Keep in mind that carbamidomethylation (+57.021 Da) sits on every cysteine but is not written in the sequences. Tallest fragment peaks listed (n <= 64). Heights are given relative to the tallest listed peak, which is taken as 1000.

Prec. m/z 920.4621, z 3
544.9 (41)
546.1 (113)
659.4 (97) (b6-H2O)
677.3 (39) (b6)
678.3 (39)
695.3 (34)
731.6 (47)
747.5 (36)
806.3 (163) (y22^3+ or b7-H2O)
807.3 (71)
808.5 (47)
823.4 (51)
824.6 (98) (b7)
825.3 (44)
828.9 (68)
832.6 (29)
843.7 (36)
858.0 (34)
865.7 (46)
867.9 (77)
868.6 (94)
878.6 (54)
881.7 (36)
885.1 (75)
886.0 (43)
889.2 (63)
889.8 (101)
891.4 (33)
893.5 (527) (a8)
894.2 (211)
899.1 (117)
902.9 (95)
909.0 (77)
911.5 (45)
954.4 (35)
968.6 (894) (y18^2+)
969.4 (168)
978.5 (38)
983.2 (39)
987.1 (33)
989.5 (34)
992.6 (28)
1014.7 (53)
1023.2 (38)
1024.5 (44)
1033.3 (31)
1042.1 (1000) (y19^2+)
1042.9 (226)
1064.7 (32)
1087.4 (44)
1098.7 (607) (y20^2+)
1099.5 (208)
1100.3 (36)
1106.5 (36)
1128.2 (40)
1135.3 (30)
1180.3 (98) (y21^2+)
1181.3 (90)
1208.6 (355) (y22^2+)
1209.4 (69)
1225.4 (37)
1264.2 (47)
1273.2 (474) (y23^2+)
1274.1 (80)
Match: TLEGYLFPDTYEIEPGSTASDVVKK - 0.90
Calculated mass: 2758.3589 Da
Precursor mass error: +2.0 ppm
Bond coverage: 6 of 24
Protein match: Endolytic murein transglycosylase (mltG, A0AAC9W284)
Location: 317-341
Organism: Eubacterium limosum
Observed mass: 2758.364 Da
Order taken from the database: T1-L2, P8-K25

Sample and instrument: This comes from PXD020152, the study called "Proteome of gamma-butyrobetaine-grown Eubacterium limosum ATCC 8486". This one is from Eubacterium limosum. Cleavage enzyme: trypsin. Measured on Orbitrap Fusion. Expect fragment mass errors of up to 0.5 m/z.